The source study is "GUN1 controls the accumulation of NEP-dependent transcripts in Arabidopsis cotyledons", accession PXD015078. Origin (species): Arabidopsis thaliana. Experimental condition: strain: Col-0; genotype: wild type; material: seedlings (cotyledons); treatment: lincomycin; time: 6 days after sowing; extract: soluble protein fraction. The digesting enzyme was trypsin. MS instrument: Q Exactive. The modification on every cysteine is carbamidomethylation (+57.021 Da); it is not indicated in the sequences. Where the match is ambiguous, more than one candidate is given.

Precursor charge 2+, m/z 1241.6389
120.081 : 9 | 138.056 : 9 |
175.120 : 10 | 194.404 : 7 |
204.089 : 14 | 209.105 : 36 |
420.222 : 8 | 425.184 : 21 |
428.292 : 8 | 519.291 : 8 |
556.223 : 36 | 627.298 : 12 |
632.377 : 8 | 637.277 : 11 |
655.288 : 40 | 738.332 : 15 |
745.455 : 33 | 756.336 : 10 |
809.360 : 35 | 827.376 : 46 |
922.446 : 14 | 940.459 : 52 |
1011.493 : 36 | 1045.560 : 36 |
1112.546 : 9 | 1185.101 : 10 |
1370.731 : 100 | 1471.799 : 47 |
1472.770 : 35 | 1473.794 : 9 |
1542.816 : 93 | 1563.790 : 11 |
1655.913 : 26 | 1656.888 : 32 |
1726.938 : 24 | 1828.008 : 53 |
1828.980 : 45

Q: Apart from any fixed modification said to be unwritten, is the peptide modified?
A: No modification to report.

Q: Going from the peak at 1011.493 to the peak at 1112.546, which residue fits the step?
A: The spacing of 101.053 matches threonine (T), whose residue mass is 101.048.

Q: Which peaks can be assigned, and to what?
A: 175.120 y1; 209.105 b2; 420.222 y4; 425.184 b4; 519.291 y5; 556.223 b5; 627.298 a6; 632.377 y6; 637.277 b6-18; 655.288 b6; 738.332 b7-18; 745.455 y7; 756.336 b7; 809.360 b8-18; 827.376 b8; 922.446 b9-18; 940.459 b9; 1011.493 b10; 1045.560 y10; 1112.546 b11; 1370.731 y13; 1471.799 y14; 1542.816 y15; 1655.913 y16; 1726.938 y17; 1828.008 y18

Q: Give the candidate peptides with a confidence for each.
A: AHTDMVTAIATPIDNADIIVSASR (confidence 99%)

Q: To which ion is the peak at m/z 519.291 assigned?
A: m/z 519.291, ion y5, the last 5 residues (VSASR), charge 1+.

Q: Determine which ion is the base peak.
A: Ion: y13. m/z: 1370.731. Corresponds to the last 13 residues (PIDNADIIVSASR), charge 1+.

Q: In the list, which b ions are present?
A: b2, b4, b5, b6, b7, b8, b9, b10 and b11.

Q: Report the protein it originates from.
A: Small ribosomal subunit protein RACK1z (RACK1A, O24456), residues 13 to 36.